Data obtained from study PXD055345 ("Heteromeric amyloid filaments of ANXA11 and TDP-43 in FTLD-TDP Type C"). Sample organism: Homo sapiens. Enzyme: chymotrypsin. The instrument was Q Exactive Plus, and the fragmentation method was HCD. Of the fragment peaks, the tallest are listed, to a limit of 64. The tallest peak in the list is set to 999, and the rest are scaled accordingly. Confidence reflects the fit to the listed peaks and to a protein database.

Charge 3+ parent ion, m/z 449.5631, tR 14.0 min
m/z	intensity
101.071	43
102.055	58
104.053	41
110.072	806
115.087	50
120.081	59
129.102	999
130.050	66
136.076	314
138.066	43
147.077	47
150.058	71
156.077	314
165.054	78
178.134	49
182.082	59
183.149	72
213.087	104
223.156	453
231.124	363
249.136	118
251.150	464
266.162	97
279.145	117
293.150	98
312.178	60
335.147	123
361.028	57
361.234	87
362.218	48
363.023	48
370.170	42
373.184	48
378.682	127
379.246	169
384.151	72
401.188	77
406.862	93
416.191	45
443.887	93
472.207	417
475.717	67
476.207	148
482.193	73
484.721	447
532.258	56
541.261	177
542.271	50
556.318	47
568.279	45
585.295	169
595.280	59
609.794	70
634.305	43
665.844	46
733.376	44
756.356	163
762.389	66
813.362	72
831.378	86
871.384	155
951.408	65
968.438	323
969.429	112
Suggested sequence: KHLPDGNIC[Carbamidomethyl]RH
Probability: 99%
Runners-up: n/a
Chemical formula: C56H91N21O16S; Precursor mass error: +0.1 ppm; Explained intensity: 62%; Bonds covered: 9 of 10; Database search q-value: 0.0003; From protein: Serine hydrolase BPHL (BPHL, Q86WA6); Position in protein: 217-227; Observed mass: 1345.667 Da; Order not shown by the fragments: G6-N7
Interpreted peaks:
| m/z | ion |
|---|---|
| 110.072 | immonium H |
| 138.066 | y1-18 |
| 156.077 | y1 |
| 213.087 | internal PD |
| 223.156 | internal HL-28 |
| 249.136 | b2-17 |
| 251.150 | internal HL |
| 266.162 | b2 |
| 293.150 | y4(2+) |
| 312.178 | y2 |
| 361.234 | b3-18 |
| 362.218 | b3-17 |
| 370.170 | y6-17(2+) |
| 373.184 | b7-17(2+) |
| 378.682 | y6(2+) |
| 379.246 | b3 |
| 384.151 | internal PDGN |
| 406.862 | y10(3+) |
| 443.887 | p-17(3+) |
| 472.207 | y3 |
| 475.717 | y8-18(2+) |
| 476.207 | y8-17(2+) |
| 484.721 | y8(2+) |
| 532.258 | y9-18(2+) |
| 541.261 | y9(2+) |
| 585.295 | y4 |
| 609.794 | y10(2+) |
| 756.356 | y6 |
| 762.389 | b7 |
| 871.384 | y7 |
| 951.408 | y8-17 |
| 968.438 | y8 |